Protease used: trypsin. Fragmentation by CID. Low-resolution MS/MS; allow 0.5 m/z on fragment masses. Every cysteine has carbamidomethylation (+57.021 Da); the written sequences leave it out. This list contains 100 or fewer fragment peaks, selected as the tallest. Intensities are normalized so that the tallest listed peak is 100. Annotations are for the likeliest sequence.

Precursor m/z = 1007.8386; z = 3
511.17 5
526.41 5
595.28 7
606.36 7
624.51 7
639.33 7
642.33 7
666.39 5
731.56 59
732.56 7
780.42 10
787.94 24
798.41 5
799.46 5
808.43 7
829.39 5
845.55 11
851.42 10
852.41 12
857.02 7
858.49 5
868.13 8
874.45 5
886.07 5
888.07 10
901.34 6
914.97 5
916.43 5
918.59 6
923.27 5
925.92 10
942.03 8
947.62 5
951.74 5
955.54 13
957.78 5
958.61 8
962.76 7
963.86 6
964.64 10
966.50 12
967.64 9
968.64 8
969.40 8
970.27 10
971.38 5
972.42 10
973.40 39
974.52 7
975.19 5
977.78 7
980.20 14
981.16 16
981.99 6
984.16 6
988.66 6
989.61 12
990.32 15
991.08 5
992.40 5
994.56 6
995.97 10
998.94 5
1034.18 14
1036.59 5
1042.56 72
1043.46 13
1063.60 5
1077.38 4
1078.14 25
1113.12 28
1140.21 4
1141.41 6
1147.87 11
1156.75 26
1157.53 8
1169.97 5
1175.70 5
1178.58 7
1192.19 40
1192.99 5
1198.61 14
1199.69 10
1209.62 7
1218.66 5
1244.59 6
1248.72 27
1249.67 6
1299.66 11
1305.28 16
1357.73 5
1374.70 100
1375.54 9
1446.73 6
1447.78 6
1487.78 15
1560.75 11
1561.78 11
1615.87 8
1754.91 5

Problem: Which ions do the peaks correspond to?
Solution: b5 (526.41) | y12^2+ (731.56) | y13^2+ (787.94) | b16^2+ (829.39) | y14^2+ (852.41) | y15^2+ (888.07) | b10 (955.54) | y16^2+ (969.40) | y17^2+ (1034.18) | y19^2+ (1113.12) | y20^2+ (1156.75) | y21^2+ (1192.19) | y22^2+ (1248.72) | y23^2+ (1305.28) | b14 (1447.78) | b15 (1560.75) | b15 isotope (1561.78)

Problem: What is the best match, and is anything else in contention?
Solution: GLLEILASASEYAELPSRPGEEEYIER
Assignment confidence: 99%

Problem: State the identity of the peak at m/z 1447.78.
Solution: The ion b14 accounts for m/z 1447.78: the first 14 residues (GLLEILASASEYAE), charge 1+.

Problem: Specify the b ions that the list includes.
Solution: b5, b10, b14, b15 and b16.

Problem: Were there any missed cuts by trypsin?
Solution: None were missed.

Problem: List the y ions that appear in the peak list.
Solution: y12, y13, y14, y15, y16, y17, y19, y20, y21, y22 and y23.